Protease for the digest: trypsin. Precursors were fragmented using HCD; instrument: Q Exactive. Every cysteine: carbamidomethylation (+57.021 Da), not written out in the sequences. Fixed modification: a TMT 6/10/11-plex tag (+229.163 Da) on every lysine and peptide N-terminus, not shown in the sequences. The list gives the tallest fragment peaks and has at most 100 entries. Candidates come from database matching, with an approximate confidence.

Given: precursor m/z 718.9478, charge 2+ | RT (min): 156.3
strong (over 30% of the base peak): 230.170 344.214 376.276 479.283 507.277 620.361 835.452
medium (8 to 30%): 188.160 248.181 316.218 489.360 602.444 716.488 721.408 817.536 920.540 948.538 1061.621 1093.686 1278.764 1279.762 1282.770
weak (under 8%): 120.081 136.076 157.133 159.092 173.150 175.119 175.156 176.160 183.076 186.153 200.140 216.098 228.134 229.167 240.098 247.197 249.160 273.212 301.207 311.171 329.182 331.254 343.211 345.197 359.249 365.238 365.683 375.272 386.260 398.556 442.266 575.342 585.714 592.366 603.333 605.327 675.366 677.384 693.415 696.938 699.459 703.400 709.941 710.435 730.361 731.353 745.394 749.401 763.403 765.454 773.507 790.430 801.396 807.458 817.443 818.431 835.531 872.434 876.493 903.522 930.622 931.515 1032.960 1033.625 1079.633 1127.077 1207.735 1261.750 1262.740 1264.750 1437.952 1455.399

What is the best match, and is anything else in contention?
NYLTNLLK
Estimated confidence: very strong, 99%

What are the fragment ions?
[(136.076, "immonium Y"), (200.140, "internal NL-CO"), (216.098, "internal TN"), (228.134, "internal NL"), (230.170, "tag ion"), (311.171, "internal LTN-H2O"), (316.218, "a1"), (329.182, "internal LTN"), (344.214, "b1"), (359.249, "y1-NH3"), (376.276, "y1"), (442.266, "internal LTNL"), (479.283, "a2"), (489.360, "y2"), (507.277, "b2"), (592.366, "a3"), (602.444, "y3"), (603.333, "b3-NH3"), (620.361, "b3"), (693.415, "a4"), (699.459, "y4-NH3"), (703.400, "b4-H2O"), (709.941, "prec-H2O++"), (710.435, "prec-NH3++"), (716.488, "y4"), (721.408, "b4"), (807.458, "a5"), (817.443, "b5-H2O"), (817.536, "y5"), (818.431, "b5-NH3"), (835.452, "b5"), (920.540, "a6"), (930.622, "y6"), (931.515, "b6-NH3"), (948.538, "b6"), (1033.625, "a7"), (1061.621, "b7"), (1093.686, "y7")]

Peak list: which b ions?
b1, b2, b3, b4, b5, b6 and b7.

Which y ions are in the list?
y1, y2, y3, y4, y5, y6 and y7.

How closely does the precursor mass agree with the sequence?
By calculation the m/z is 718.9475, which means an error of +0.4 ppm.